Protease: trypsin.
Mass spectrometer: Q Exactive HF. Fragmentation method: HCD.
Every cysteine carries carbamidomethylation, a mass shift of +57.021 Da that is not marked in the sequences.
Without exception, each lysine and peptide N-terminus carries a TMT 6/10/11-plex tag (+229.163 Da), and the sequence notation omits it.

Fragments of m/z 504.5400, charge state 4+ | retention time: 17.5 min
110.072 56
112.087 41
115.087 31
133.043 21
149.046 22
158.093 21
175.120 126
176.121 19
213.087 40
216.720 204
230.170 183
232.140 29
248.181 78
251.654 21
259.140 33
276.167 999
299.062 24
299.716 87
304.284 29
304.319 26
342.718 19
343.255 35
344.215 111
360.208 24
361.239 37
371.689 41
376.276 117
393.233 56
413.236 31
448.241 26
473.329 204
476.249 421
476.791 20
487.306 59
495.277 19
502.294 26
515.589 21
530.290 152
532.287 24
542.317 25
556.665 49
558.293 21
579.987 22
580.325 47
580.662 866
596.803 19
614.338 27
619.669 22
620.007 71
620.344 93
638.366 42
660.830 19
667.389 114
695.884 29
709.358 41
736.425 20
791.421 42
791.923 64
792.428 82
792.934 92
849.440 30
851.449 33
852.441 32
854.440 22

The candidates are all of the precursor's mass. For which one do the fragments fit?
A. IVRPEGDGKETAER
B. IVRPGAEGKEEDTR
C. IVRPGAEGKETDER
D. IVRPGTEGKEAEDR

Result: B, IVRPGAEGKEEDTR. Ion matches (b and y): 8 for A, 13 for B, 10 for C and 7 for D.

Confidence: 98%
Explained peaks: 276.167 y2+; 580.662 b12+++; 230.170 whole tag; 175.120 y1+; 299.716 b3++; 487.306 int KE; 112.087 imm(R-NH3); 709.358 y11++; 343.255 b1+; 259.140 y2-NH3+; 614.338 b13+++; 542.317 b11+++; 532.287 y7++; 558.293 y13+++; 158.093 y1-NH3+; 476.791 b7++; 596.803 y8++; 176.121 y1+ iso1; 660.830 y10++